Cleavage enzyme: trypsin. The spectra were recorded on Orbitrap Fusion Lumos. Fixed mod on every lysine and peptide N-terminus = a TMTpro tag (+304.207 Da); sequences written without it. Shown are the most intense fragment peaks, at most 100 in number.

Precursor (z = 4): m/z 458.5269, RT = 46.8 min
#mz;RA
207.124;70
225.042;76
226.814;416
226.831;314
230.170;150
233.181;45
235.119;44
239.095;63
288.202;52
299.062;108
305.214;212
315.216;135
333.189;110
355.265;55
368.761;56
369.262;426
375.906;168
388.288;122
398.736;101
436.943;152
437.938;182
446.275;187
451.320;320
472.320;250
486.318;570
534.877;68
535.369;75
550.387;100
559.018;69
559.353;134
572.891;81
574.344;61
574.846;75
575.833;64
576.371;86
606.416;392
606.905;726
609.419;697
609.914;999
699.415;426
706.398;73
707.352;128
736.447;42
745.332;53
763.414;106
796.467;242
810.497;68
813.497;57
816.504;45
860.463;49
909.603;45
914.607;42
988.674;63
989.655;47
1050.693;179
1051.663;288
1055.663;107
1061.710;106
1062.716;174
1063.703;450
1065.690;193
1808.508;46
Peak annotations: 305.214: tag ion; 333.189: y3; 369.262: b1(2+); 375.906: b5(3+); 446.275: y4; 486.318: b3(2+); 559.353: y5; 699.415: y7-CH4SO; 706.398: y6; 763.414: y7; 796.467: y8-CH4SO; 860.463: y8; 1051.663: b4-NH3
Assignment: KPHPGM(+15.99)LLSAR [0.50]; KPHPGM(+15.99)LISAR [0.50]
These differ only by I and L, which have the same mass.